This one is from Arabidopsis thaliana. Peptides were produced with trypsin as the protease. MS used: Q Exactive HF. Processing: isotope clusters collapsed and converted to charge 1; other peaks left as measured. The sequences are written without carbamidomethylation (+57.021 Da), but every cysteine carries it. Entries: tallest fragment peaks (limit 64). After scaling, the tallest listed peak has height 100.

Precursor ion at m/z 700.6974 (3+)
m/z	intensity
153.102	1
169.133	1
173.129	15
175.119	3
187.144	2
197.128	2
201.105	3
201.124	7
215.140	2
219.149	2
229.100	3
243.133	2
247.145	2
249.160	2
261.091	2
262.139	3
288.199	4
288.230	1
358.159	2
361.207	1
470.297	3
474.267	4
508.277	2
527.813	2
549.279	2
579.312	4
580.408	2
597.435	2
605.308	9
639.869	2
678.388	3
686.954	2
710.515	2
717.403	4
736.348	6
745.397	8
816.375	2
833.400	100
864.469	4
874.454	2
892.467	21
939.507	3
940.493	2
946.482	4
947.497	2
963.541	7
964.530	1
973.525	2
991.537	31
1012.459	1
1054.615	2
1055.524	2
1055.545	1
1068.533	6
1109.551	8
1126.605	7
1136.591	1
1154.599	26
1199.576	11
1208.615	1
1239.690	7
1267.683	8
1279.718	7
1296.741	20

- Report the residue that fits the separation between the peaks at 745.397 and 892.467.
  A gap of 147.070 fits phenylalanine (F), residue mass 147.068.

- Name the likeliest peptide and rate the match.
  TYRQPVFVYIPMMGELR
P(correct): 99%

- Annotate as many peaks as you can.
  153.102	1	unassigned
169.133	1	internal PV-CO
173.129	15	unassigned
175.119	3	y(1)
187.144	2	unassigned
197.128	2	internal PV
201.105	3	internal PM-CO
201.124	7	unassigned
215.140	2	internal EL-CO
219.149	2	internal VF-CO
229.100	3	internal PM
243.133	2	internal EL
247.145	2	internal VF
249.160	2	unassigned
261.091	2	unassigned
262.139	3	unassigned
288.199	4	y(2)
288.230	1	unassigned
358.159	2	unassigned
361.207	1	unassigned
470.297	3	unassigned
474.267	4	y(4)
508.277	2	unassigned
527.813	2	unassigned
549.279	2	b(4)
579.312	4	unassigned
580.408	2	unassigned
597.435	2	unassigned
605.308	9	y(5)
639.869	2	unassigned
678.388	3	unassigned
686.954	2	unassigned
710.515	2	unassigned
717.403	4	a(6)
736.348	6	y(6)
745.397	8	b(6)
816.375	2	y(7)-NH3
833.400	100	y(7)
864.469	4	a(7)
874.454	2	b(7)-H2O
892.467	21	b(7)
939.507	3	unassigned
940.493	2	unassigned
946.482	4	y(8)
947.497	2	unassigned
963.541	7	a(8)
964.530	1	unassigned
973.525	2	b(8)-H2O
991.537	31	b(8)
1012.459	1	unassigned
1054.615	2	unassigned
1055.524	2	unassigned
1055.545	1	unassigned
1068.533	6	unassigned
1109.551	8	y(9)
1126.605	7	a(9)
1136.591	1	b(9)-H2O
1154.599	26	b(9)
1199.576	11	unassigned
1208.615	1	y(10)
1239.690	7	a(10)
1267.683	8	b(10)
1279.718	7	unassigned
1296.741	20	unassigned

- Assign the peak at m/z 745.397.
  m/z 745.397 is assigned as b(6), that is, the first 6 residues (TYRQPV), charge 1+.